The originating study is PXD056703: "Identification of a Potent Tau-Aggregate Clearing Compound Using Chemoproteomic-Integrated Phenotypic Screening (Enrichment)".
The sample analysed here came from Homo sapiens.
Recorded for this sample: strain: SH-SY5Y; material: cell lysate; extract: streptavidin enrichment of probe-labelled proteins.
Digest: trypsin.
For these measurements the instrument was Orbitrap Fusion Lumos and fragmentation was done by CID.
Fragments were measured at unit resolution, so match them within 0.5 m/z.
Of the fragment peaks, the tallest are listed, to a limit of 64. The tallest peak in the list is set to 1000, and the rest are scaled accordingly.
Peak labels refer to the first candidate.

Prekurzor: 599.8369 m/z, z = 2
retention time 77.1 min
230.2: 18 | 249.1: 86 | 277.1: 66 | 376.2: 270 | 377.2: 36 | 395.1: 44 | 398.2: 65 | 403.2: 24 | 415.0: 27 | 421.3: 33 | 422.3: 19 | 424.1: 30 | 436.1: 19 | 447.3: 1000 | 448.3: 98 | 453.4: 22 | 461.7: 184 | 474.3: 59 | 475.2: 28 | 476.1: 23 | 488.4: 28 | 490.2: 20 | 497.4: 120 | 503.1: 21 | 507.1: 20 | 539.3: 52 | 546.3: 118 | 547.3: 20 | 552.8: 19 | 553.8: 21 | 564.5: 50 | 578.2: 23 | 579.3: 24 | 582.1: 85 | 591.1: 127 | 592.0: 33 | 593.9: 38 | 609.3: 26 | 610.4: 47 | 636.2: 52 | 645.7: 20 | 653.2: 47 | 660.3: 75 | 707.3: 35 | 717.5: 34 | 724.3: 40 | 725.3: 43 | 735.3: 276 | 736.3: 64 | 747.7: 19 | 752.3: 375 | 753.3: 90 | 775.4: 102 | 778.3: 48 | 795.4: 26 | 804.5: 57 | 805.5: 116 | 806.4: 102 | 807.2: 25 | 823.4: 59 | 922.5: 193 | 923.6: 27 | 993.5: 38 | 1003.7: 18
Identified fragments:
y(1)	376.2
y(2)	447.3
y(3)	546.3
y(4)	660.3
y(5)	775.4
y(6)	922.5
y(6)^2	461.7
b(2)	277.1
b(3)	424.1
b(4)	539.3
b(5)	653.2
b(6)	752.3
b(7)	823.4
b(5)-NH3	636.2
b(6)-NH3	735.3
b(7)-H2O	805.5
a(2)	249.1
a(6)	724.3
a(7)	795.4
precursor-H2O^2	591.1
y(1) isotope	377.2
y(2) isotope	448.3
y(3) isotope	547.3
b(6)-NH3 isotope	736.3
b(6) isotope	753.3
y(6) isotope	923.6
Ranking:
1. YIFDNVAK(+229.16) (0.99)
Monoisotopic mass: 1197.6597 Da; Precursor error: -0.3 ppm; Bonds covered: 6 of 7; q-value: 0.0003